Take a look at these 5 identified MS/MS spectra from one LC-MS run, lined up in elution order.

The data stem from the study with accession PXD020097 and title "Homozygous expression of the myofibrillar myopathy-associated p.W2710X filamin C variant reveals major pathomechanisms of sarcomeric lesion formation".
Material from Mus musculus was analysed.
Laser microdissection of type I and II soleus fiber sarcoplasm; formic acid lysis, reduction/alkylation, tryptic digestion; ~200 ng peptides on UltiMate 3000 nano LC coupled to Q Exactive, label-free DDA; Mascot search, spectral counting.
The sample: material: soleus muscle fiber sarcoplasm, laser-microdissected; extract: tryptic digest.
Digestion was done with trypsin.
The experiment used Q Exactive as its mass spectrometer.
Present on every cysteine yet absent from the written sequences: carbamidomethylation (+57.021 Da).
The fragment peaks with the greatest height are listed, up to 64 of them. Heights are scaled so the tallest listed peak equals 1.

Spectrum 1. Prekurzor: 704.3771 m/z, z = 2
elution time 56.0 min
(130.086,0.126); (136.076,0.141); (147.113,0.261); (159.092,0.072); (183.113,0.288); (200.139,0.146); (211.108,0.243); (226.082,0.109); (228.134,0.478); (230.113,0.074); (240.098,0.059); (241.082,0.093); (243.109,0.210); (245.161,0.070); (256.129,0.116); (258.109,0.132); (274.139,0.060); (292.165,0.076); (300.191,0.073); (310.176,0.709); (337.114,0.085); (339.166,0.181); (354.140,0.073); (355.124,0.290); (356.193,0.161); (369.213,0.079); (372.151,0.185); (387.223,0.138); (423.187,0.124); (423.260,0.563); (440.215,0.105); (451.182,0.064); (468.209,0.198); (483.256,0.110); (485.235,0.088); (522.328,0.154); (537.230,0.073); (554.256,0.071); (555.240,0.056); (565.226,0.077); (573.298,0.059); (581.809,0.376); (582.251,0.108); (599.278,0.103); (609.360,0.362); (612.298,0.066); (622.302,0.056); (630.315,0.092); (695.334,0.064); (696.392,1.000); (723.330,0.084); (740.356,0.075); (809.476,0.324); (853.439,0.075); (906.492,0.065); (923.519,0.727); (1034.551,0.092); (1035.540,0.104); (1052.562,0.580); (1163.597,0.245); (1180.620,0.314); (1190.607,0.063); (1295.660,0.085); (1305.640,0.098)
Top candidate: LNQENLSSVLYK (confidence 99%)
Modified residues: none
Monoisotopic mass: 1406.7405 Da
Precursor error: -0.6 ppm
Order not shown by the fragments: L1-N2
Fragment annotation: 147.11 [y1], 310.18 [y2], 423.26 [y3], 522.33 [y4], 609.36 [y5], 696.39 [y6], 809.48 [y7], 923.52 [y8], 1052.56 [y9], 1180.62 [y10], 228.13 [b2], 356.19 [b3], 485.24 [b4], 599.28 [b5], 130.09 [y1-NH3], 292.17 [y2-H2O], 906.49 [y8-NH3], 1034.55 [y9-H2O], 1035.54 [y9-NH3], 1163.60 [y10-NH3], 581.81 [y10-H2O++], 211.11 [b2-NH3], 339.17 [b3-NH3], 468.21 [b4-NH3], 582.25 [b5-NH3], 695.33 [b6-NH3], 200.14 [a2], 230.11 [internal QE-CO], 240.10 [internal QE-H2O], 243.11 [internal NQ], 256.13 [internal SSV-H2O], 258.11 [internal QE], 274.14 [internal SSV], 300.19 [internal SVL], 354.14 [internal NQE-H2O], 372.15 [internal NQE], 387.22 [internal LSSV], 136.08 [Y immonium]

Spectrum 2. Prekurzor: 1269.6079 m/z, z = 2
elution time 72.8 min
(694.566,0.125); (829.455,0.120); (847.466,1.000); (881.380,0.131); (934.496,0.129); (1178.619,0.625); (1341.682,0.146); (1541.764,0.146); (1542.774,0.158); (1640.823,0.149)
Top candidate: SSYSESSAVVAEYPFSPPGPPGTPK (confidence 90%)
Modified residues: none
Monoisotopic mass: 2537.1962 Da
Precursor error: +2.0 ppm
Order not shown by the fragments: S1-V9, A11-E12, P14-F15, P17-K25
Fragment annotation: 847.47 [y9], 934.50 [y10], 1178.62 [y12], 1341.68 [y13], 1541.76 [y15], 1640.82 [y16], 829.46 [y9-H2O], 1542.77 [y15 M+1]

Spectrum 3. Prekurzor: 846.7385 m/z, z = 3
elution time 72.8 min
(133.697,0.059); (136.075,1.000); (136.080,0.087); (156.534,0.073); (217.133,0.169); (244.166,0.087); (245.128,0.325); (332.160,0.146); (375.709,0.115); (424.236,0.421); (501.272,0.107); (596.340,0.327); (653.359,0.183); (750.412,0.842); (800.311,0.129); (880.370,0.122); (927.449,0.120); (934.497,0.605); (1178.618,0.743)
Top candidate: SSYSESSAVVAEYPFSPPGPPGTPK (confidence 90%)
Modified residues: none
Monoisotopic mass: 2537.1962 Da
Precursor error: -1.0 ppm
Order not shown by the fragments: S1-Y13, P14-F15, P20-T23, P24-K25
Fragment annotation: 244.17 [y2], 596.34 [y6], 653.36 [y7], 750.41 [y8], 375.71 [y8++], 424.24 [y9++], 934.50 [y10], 1178.62 [y12], 880.37 [b9-H2O], 217.13 [internal PF-CO], 245.13 [internal PF], 332.16 [internal PFS], 136.08 [Y immonium]

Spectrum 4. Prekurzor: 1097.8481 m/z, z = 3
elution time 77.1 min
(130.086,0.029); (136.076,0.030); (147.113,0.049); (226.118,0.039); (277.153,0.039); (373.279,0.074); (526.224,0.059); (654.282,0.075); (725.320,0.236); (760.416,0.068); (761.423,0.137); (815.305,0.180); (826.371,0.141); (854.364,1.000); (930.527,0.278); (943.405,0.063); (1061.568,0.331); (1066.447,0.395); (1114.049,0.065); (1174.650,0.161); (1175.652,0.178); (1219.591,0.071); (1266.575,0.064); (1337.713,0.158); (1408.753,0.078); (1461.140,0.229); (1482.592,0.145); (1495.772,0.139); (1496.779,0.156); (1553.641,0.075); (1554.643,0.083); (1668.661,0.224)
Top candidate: (-17.03)-QREEQAEPDGTEEADKSAYLMGLNSADLLK (confidence 99%)
Modified residues: cyclisation to pyroglutamate on the N-terminus
Monoisotopic mass: 3290.5249 Da
Precursor error: -0.7 ppm
Order not shown by the fragments: Q1-E4, P8-D9, G10-E13, G22-L23, N24-D27
Fragment annotation: 147.11 [y1], 373.28 [y3], 760.42 [y7], 930.53 [y9], 1061.57 [y10], 1174.65 [y11], 1337.71 [y12], 1408.75 [y13], 1495.77 [y14], 1219.59 [y23++], 526.22 [b4], 654.28 [b5], 725.32 [b6], 854.36 [b7], 1066.45 [b9], 1482.59 [b13], 1553.64 [b14], 1668.66 [b15], 1266.58 [b23++], 130.09 [y1-NH3], 826.37 [a7], 277.15 [internal YL], 136.08 [Y immonium], 1175.65 [y11 M+1], 1496.78 [y14 M+1], 1554.64 [b14 M+1]

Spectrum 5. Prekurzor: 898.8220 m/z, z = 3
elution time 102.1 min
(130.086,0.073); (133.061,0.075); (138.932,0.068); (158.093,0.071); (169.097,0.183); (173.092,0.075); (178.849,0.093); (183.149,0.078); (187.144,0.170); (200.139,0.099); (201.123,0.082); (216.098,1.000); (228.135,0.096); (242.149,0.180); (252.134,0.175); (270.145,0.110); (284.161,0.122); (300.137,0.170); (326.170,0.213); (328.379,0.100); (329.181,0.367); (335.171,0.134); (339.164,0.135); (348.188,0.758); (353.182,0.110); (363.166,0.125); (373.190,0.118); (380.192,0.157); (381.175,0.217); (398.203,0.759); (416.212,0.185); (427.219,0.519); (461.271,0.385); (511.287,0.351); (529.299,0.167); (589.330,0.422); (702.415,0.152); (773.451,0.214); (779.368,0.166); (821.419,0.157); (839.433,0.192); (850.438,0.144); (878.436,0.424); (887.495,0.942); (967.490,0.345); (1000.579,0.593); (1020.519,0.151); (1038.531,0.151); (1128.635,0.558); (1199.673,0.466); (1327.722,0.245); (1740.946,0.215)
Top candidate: TNISLPLDTPAMLQAQINALQISNK (confidence 99%)
Modified residues: none
Monoisotopic mass: 2693.4422 Da
Precursor error: +0.7 ppm
Order not shown by the fragments: T1-N2, P6-L13, S23-K25
Fragment annotation: 348.19 [y3], 461.27 [y4], 589.33 [y5], 702.42 [y6], 773.45 [y7], 887.50 [y8], 1000.58 [y9], 1128.64 [y10], 1199.67 [y11], 1327.72 [y12], 216.10 [b2], 329.18 [b3], 416.21 [b4], 529.30 [b5], 130.09 [y1-NH3], 398.20 [b4-H2O], 511.29 [b5-H2O], 169.10 [internal PA], 200.14 [internal NI-CO], 201.12 [internal IS], 228.14 [internal NI], 242.15 [internal LQ], 252.13 [internal TPA-H2O], 270.15 [internal TPA], 300.14 [internal PAM], 326.17 [internal PLD], 373.19 [internal MLQ], 427.22 [internal PLDT]